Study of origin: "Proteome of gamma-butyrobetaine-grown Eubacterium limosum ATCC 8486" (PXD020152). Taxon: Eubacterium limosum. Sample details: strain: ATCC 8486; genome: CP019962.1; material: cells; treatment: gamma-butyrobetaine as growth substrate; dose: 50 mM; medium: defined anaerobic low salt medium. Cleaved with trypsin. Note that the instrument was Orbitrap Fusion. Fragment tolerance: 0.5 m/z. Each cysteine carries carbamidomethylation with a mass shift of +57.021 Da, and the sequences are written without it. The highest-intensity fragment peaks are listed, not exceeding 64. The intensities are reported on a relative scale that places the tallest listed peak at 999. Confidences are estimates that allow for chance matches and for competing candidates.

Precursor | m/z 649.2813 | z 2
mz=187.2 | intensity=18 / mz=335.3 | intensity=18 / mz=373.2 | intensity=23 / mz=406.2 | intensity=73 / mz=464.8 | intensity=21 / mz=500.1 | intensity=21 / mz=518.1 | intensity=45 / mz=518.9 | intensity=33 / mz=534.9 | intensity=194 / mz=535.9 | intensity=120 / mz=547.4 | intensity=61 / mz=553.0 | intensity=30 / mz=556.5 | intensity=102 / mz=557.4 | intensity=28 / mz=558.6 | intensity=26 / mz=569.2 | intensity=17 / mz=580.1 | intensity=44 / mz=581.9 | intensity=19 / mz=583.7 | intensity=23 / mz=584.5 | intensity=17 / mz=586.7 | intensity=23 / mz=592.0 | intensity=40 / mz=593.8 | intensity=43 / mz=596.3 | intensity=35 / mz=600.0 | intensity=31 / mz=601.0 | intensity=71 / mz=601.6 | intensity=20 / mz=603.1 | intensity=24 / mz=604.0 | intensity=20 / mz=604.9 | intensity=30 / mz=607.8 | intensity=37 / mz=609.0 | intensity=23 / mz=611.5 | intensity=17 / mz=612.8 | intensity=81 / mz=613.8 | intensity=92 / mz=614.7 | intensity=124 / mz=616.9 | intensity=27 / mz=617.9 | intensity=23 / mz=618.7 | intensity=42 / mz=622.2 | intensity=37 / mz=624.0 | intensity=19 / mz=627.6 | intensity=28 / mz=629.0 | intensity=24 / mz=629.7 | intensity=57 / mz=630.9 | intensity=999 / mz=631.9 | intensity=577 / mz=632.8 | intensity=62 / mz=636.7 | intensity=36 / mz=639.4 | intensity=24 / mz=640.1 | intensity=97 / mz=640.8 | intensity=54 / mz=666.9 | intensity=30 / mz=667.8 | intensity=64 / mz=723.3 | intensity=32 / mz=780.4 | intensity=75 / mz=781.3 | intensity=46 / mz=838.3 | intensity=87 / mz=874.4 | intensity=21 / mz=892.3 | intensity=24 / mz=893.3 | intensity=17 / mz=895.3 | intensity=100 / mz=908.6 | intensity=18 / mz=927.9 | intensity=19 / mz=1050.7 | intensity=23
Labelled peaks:
y11++: 556.5
y9: 895.3
precursor-H2O++: 640.1
y12++: 613.8
y8: 780.4
y4: 406.2
y8 iso1: 781.3
b5: 518.1
y7: 723.3
b9: 892.3
b5-H2O: 500.1
y3: 335.3
y5: 569.2
b9 iso1: 893.3
Likeliest peptide: ADSEDGPGYASTK
Match confidence: 99%
Molecular formula: C53H80N14O24 | Calculated mass: 1296.5470 Da | Precursor mass error: +0.8 ppm | Cleavages seen: 8 of 12 | Species: Eubacterium limosum | Precursor neutral mass: 1296.548 Da | Stretches of unproven order: S3-E4, P7-G8, S11-K13